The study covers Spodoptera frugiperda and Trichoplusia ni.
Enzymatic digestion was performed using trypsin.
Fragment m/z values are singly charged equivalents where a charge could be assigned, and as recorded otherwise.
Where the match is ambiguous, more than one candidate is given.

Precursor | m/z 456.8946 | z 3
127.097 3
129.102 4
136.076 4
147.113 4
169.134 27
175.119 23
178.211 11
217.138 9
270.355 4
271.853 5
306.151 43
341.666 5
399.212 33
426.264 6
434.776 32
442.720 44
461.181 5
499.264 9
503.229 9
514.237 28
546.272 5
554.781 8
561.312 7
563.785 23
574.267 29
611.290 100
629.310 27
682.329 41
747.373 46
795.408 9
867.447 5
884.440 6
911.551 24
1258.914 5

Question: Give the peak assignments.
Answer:
175.119	y_1
399.212	y_3
514.237	y_4
611.290	y_5
306.151	y_5²⁺
682.329	y_6
341.666	y_6²⁺
795.408	y_7
503.229	b_4
574.267	b_5
546.272	a_5
461.181	int. NQM[+15.9949]A

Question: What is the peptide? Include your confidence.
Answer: INQM[+15.9949]AIAPDSHR (prob. 99%)